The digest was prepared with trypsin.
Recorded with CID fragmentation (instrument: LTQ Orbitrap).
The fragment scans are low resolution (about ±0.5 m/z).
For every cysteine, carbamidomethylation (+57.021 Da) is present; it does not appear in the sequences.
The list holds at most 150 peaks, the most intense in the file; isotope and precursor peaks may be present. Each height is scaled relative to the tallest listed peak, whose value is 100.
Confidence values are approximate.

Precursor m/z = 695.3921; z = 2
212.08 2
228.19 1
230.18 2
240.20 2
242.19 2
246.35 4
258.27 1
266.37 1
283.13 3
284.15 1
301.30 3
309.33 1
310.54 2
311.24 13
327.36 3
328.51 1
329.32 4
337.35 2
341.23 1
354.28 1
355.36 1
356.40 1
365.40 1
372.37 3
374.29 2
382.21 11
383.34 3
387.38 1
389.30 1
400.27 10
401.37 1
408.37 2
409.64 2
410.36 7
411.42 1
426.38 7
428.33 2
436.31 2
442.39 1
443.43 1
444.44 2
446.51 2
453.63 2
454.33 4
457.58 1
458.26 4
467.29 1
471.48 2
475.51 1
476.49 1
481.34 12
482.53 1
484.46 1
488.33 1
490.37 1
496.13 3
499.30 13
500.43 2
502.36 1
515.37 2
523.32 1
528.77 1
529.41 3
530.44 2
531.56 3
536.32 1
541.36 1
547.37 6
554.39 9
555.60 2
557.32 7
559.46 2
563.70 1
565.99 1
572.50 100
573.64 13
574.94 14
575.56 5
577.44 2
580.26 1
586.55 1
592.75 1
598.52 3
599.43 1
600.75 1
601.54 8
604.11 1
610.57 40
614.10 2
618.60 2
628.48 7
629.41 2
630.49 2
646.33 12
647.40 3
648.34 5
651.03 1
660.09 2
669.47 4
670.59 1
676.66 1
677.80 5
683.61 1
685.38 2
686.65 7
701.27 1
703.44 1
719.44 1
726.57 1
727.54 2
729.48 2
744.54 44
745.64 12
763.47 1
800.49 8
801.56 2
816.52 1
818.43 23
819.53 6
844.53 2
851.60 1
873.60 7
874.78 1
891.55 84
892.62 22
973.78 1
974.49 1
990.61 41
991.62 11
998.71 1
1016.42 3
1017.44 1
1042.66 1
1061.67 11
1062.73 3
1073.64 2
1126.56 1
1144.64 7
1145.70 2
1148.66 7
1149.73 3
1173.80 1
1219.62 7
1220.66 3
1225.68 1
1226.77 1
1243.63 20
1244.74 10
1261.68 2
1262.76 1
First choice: AVASAVFGDPTKVK (99%)
PTMs: none
Elemental formula: C63H104N16O19
Monoisotopic mass: 1388.7664 Da
Share of listed intensity explained: 77%
Bonds covered: 10 of 13
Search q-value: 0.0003
Neutral mass: 1388.770 Da
Assigned peaks: 246.35 [y2]; 301.30 [a4]; 311.24 [b4-H2O]; 329.32 [b4]; 372.37 [a5]; 382.21 [b5-H2O]; 383.34 [b5-H2O isotope]; 400.27 [b5]; 401.37 [b5 isotope]; 471.48 [a6]; 481.34 [b6-H2O]; 482.53 [b6-H2O isotope]; 499.30 [b6]; 500.43 [b6 isotope]; 554.39 [y5-H2O]; 572.50 [y5]; 573.64 [y5 isotope]; 574.94 [y11++]; 610.57 [y12++]; 628.48 [b7-H2O]; 629.41 [b7-H2O isotope]; 646.33 [b7]; 647.40 [b7 isotope]; 669.47 [y6-H2O]; 670.59 [y6-H2O isotope]; 744.54 [y7]; 745.64 [y7 isotope]; 800.49 [b9-H2O]; 801.56 [b9-H2O isotope]; 818.43 [b9]; 819.53 [b9 isotope]; 873.60 [y8-H2O]; 874.78 [y8-H2O isotope]; 891.55 [y8]; 892.62 [y8 isotope]; 990.61 [y9]; 991.62 [y9 isotope]; 1016.42 [b11]; 1017.44 [b11 isotope]; 1061.67 [y10]; 1062.73 [y10 isotope]; 1144.64 [b12]; 1145.70 [b12 isotope]; 1148.66 [y11]; 1149.73 [y11 isotope]; 1219.62 [y12]; 1220.66 [y12 isotope]; 1243.63 [b13]; 1244.74 [b13 isotope]